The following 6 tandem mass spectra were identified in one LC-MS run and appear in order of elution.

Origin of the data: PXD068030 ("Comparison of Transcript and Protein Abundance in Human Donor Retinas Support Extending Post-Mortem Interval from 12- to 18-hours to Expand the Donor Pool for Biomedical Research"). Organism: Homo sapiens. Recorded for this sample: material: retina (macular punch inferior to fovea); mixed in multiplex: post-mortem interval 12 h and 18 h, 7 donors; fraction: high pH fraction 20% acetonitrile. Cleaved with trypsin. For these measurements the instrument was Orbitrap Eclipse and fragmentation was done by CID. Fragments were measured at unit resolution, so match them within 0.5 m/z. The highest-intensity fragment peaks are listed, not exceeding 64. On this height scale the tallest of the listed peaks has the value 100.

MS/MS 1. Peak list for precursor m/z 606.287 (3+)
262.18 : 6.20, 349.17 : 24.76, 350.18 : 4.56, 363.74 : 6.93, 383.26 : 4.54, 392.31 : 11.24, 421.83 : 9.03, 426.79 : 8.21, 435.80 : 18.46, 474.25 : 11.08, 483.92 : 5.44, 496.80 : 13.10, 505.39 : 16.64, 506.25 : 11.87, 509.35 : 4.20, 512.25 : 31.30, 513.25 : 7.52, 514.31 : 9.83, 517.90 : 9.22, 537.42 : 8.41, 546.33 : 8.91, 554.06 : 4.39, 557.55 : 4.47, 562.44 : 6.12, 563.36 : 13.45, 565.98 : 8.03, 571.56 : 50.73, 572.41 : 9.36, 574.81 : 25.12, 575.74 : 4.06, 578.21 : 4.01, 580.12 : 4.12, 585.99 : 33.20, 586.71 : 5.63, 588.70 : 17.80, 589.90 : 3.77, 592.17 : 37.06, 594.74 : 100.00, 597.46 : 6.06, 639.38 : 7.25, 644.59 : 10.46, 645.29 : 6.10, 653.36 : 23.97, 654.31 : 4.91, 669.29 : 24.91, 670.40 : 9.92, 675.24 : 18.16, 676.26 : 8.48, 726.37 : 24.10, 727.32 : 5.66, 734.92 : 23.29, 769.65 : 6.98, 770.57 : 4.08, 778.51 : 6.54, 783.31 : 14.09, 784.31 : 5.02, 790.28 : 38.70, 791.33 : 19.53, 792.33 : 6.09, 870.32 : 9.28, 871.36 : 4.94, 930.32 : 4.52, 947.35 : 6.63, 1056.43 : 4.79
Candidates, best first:
1. [TMTpro]-SGGYGGSR[Deamidated]DYYSSR	90%
Molecular formula: C71[13C]7H114N20[15N]2O28
Protein: Cold-inducible RNA-binding protein (CIRBP, Q14011)
Protein positions: 132-145
Taxon: Homo sapiens
Stretches of unproven order: G2-Y4, S13-R14
Annotated peaks:
m/z 262.18: y2
m/z 349.17: y3
m/z 350.18: y3 13C
m/z 392.31: b1
m/z 426.79: b7-18(2+)
m/z 435.80: b7(2+)
m/z 474.25: y7(2+)
m/z 505.39: b8-18(2+)
m/z 512.25: y4
m/z 513.25: y4 13C
m/z 514.31: b8(2+)
m/z 517.90: y8(2+)
m/z 537.42: y9-18(2+)
m/z 546.33: y9(2+)
m/z 571.56: b9(2+)
m/z 574.81: y10(2+)
m/z 653.36: b10(2+)
m/z 669.29: b4
m/z 670.40: b4 13C
m/z 675.24: y5
m/z 676.26: y5 13C
m/z 726.37: b5
m/z 727.32: b5 13C
m/z 734.92: b11(2+)
m/z 778.51: b12(2+)
m/z 783.31: b6
m/z 784.31: b6 13C
m/z 790.28: y6
m/z 791.33: y6 13C
m/z 870.32: b7
m/z 871.36: b7 13C
m/z 930.32: y7-17
m/z 947.35: y7

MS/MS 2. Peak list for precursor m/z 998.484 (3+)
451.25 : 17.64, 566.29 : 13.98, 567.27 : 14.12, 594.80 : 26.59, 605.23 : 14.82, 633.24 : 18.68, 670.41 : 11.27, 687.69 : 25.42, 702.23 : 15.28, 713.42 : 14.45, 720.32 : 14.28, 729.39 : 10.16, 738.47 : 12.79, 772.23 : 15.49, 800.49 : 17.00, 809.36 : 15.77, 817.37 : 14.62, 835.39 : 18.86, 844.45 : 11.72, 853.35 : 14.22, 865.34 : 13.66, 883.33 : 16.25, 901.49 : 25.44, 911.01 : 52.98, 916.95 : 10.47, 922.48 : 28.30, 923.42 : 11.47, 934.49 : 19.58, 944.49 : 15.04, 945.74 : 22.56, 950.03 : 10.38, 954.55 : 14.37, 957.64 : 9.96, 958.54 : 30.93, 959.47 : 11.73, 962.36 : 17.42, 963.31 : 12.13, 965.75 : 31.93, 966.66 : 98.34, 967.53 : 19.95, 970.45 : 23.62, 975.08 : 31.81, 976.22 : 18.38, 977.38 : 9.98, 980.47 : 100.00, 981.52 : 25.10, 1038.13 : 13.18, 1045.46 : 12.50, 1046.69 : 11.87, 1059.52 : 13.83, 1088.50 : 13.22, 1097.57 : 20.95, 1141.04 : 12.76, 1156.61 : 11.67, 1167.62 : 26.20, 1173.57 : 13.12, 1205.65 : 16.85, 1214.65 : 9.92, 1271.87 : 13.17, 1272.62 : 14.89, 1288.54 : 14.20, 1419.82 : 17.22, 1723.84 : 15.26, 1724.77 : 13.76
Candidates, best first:
1. [TMTpro]-FDNQIHEADTTEDQSGTSFDK[TMTpro]	99%
Molecular formula: C115[13C]14H195N29[15N]4O48
Protein: Sodium/potassium-transporting ATPase subunit alpha-3 (ATP1A3, P13637)
Protein positions: 383-403
Taxon: Homo sapiens
Stretches of unproven order: F1-D2, N3-Q4, A8-T10, T11-E12, D20-K21
Annotated peaks:
m/z 451.25: y1 or y5(2+)
m/z 566.29: y2
m/z 567.27: b2
m/z 594.80: b7(2+)
m/z 713.42: y3
m/z 729.39: b10-18(2+) or y17(3+)
m/z 738.47: b10(2+)
m/z 800.49: y4
m/z 809.36: b4
m/z 844.45: b12-18(2+)
m/z 853.35: b12(2+)
m/z 901.49: y5
m/z 911.01: b13(2+)
m/z 922.48: b5
m/z 923.42: b5 13C
m/z 958.54: y6
m/z 959.47: y6 13C
m/z 975.08: b14(2+)
m/z 1038.13: b16-18(2+)
m/z 1045.46: y7
m/z 1059.52: b6
m/z 1088.50: b17-18(2+)
m/z 1097.57: b17(2+)
m/z 1141.04: b18(2+)
m/z 1156.61: y8-17
m/z 1173.57: y8
m/z 1271.87: y20(2+) or b20(2+)
m/z 1288.54: y9

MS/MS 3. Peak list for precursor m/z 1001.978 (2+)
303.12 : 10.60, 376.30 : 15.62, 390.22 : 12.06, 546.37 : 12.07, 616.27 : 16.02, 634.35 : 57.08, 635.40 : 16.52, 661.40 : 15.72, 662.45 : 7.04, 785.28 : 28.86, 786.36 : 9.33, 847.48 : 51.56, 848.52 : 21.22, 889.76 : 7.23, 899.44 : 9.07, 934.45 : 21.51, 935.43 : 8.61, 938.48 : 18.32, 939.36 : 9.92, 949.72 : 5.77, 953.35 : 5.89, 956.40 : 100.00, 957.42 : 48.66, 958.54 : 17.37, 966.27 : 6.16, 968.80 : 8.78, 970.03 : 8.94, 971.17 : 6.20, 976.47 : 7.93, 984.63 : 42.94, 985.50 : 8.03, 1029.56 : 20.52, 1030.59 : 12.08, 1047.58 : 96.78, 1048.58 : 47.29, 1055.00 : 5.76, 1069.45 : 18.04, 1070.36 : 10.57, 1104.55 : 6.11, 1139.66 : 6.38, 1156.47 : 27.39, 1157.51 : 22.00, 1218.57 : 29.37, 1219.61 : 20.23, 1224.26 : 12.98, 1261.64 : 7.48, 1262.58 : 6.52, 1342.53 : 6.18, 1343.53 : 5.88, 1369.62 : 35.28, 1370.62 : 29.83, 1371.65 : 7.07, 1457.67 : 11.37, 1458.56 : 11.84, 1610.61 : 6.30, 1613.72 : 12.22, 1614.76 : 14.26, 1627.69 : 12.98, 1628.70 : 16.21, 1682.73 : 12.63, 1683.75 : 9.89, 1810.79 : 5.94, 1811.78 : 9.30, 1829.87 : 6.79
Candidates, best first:
1. [TMTpro]-AGIDGESIGNC[Trioxidation]PFSQR	90%
Molecular formula: C76[13C]7H132N22[15N]2O31S
Protein: Chloride intracellular channel protein 5 (CLIC5, Q9NZA1)
Protein positions: 181-196
Taxon: Homo sapiens
Stretches of unproven order: G2-I3, G5-E6, P12-F13, Q15-R16
Annotated peaks:
m/z 303.12: y2
m/z 376.30: b1
m/z 390.22: y3
m/z 546.37: b3
m/z 616.27: y5-18
m/z 634.35: y5
m/z 635.40: y5 13C
m/z 661.40: b4
m/z 662.45: b4 13C
m/z 785.28: y6
m/z 786.36: y6 13C
m/z 847.48: b6
m/z 848.52: b6 13C
m/z 899.44: y7
m/z 934.45: b7
m/z 935.43: b7 13C
m/z 956.40: y8
m/z 957.42: y8 13C
m/z 1029.56: b8-18
m/z 1030.59: b8-18 13C
m/z 1047.58: b8
m/z 1048.58: b8 13C
m/z 1069.45: y9
m/z 1070.36: y9 13C
m/z 1104.55: b9
m/z 1156.47: y10
m/z 1157.51: y10 13C
m/z 1218.57: b10
m/z 1219.61: b10 13C
m/z 1342.53: y12
m/z 1343.53: y12 13C
m/z 1369.62: b11
m/z 1370.62: b11 13C
m/z 1457.67: y13
m/z 1458.56: y13 13C
m/z 1610.61: y15-17
m/z 1613.72: b13
m/z 1614.76: b13 13C
m/z 1627.69: y15
m/z 1628.70: y15 13C
m/z 1682.73: b14-18
m/z 1810.79: b15-18
m/z 1811.78: b15-17

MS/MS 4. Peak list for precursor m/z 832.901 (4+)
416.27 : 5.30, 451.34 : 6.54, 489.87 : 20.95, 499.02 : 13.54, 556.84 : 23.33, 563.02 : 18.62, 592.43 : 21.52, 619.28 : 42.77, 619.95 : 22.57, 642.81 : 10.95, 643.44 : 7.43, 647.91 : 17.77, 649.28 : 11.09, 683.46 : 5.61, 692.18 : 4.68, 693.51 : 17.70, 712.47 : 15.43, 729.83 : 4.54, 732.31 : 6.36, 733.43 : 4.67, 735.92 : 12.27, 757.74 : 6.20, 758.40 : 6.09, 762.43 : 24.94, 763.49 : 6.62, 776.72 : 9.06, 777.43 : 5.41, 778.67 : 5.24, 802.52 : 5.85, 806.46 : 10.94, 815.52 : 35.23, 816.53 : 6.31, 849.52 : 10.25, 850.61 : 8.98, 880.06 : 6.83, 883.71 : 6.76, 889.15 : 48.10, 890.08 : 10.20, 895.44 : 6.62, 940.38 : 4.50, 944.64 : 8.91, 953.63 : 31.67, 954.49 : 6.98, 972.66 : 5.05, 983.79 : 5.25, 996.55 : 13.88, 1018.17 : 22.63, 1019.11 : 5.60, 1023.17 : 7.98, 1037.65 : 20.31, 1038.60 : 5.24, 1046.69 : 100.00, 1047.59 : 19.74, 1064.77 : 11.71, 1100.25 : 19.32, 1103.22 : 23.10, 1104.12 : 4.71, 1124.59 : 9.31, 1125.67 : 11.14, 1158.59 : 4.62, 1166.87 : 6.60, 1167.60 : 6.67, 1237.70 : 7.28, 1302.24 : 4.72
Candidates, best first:
1. [TMTpro]-NTEISFQLGEEFDETTADDRN[Deamidated]C[Carbamidomethyl]K[TMTpro]	85%
Molecular formula: C128[13C]14H220N32[15N]4O53S
Protein: Fatty acid-binding protein, brain (FABP7, O15540)
Protein positions: 60-82
Taxon: Homo sapiens
Stretches of unproven order: N1-E3, D13-E14, D18-R20, N21-C22
Annotated peaks:
m/z 451.34: y1
m/z 556.84: y6(2+)
m/z 563.02: b7(2+)
m/z 592.43: y7(2+)
m/z 619.28: b8(2+)
m/z 642.81: y8(2+)
m/z 647.91: b9(2+)
m/z 649.28: b3
m/z 693.51: y9(2+)
m/z 712.47: b10(2+)
m/z 735.92: y16(3+)
m/z 762.43: b4
m/z 763.49: b4 13C
m/z 776.72: b11(2+)
m/z 806.46: y11-18(2+)
m/z 815.52: y11(2+)
m/z 849.52: b5
m/z 889.15: y12(2+)
m/z 944.64: y13-18(2+)
m/z 953.63: y13(2+)
m/z 972.66: b14(2+)
m/z 996.55: b6
m/z 1018.17: y14(2+)
m/z 1023.17: b15(2+)
m/z 1037.65: y15-18(2+)
m/z 1046.69: y15(2+)
m/z 1064.77: b16-18(2+)
m/z 1100.25: b17-18(2+)
m/z 1103.22: y16(2+)
m/z 1124.59: b7
m/z 1237.70: b8
m/z 1302.24: b20(2+)

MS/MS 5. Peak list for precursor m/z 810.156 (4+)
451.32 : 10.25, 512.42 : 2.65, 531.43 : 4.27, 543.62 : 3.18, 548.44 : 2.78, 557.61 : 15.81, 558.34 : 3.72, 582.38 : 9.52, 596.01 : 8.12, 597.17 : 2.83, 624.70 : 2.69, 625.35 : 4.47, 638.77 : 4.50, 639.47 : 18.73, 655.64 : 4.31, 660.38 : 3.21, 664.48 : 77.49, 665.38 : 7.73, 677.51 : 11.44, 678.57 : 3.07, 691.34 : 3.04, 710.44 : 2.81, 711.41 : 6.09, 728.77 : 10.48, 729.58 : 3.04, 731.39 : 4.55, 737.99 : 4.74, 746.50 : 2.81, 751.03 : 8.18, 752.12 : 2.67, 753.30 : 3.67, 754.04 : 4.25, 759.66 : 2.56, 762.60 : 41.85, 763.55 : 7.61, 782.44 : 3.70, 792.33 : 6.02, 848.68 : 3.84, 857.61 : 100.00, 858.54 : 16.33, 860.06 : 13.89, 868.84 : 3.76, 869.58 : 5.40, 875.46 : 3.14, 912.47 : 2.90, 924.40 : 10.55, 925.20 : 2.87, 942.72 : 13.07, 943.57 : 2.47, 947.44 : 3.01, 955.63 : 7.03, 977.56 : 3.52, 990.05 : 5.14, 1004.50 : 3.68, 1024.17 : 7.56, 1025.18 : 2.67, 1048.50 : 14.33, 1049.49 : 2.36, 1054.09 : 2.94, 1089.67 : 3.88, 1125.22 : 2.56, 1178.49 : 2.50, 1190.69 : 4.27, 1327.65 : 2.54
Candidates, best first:
1. [TMTpro]-LLSQEEGEYFNVPVPPEGSEANEELR with an M+1 precursor	99%
Molecular formula: C136[13C]7H219N33[15N]2O50
Protein: Protein kinase C beta type (PRKCB, P05771)
Protein positions: 277-302
Taxon: Homo sapiens
Stretches of unproven order: L1-L2, S3-Q4, E6-E8, N11-V12, P13-V14, P15-G18, S19-E20, N22-R26
Annotated peaks:
m/z 531.43: b2
m/z 596.01: b8(2+)
m/z 660.38: y5
m/z 664.48: y12(2+)
m/z 677.51: b9(2+)
m/z 731.39: y6
m/z 746.50: b4
m/z 751.03: b10(2+)
m/z 762.60: y14(2+)
m/z 857.61: b12(2+) or b5-18
m/z 860.06: y16-18(2+) or y7
m/z 875.46: b5
m/z 942.72: y17(2+)
m/z 947.44: y8
m/z 1024.17: y18(2+)
m/z 1190.69: b8
m/z 1327.65: y12

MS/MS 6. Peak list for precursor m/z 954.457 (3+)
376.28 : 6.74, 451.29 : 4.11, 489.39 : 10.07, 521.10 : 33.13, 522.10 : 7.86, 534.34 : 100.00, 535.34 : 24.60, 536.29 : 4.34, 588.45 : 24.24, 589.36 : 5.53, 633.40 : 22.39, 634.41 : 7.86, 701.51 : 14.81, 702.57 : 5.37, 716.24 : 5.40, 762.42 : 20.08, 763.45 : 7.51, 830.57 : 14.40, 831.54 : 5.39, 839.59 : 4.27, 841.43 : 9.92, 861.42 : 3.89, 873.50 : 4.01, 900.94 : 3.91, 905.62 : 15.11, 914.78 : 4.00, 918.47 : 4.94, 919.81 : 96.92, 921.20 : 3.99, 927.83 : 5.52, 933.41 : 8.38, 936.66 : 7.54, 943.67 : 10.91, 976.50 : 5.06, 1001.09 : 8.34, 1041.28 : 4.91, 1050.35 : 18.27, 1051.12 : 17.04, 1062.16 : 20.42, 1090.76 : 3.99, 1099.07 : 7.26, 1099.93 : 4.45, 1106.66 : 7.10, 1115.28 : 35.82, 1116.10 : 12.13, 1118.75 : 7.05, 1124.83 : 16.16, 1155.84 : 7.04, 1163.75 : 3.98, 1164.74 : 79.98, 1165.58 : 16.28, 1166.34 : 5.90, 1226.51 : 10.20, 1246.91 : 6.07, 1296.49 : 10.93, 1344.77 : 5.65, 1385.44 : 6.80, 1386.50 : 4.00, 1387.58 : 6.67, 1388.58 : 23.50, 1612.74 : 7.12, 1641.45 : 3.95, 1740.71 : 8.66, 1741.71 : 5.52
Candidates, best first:
1. [TMTpro]-ALVLELC[Trioxidation]C[Carbamidomethyl]NDESGEDVEVPYVR	85%
Molecular formula: C114[13C]7H194N28[15N]2O45S2
Protein: Ubiquitin-like modifier-activating enzyme 1 (UBA1, P22314)
Protein positions: 1033-1054
Taxon: Homo sapiens
Stretches of unproven order: C7-E11, S12-E14, P19-R22
Annotated peaks:
m/z 376.28: b1
m/z 489.39: b2
m/z 534.34: y4
m/z 535.34: y4 13C
m/z 588.45: b3
m/z 589.36: b3 13C
m/z 633.40: y5
m/z 634.41: y5 13C
m/z 701.51: b4
m/z 702.57: b4 13C
m/z 762.42: y6
m/z 763.45: y6 13C
m/z 830.57: b5
m/z 831.54: b5 13C
m/z 841.43: b12-18(2+)
m/z 861.42: y7
m/z 943.67: b6
m/z 976.50: y8
m/z 1001.09: b15(2+)
m/z 1050.35: b16(2+)
m/z 1115.28: b17(2+)
m/z 1164.74: b18(2+)
m/z 1612.74: b11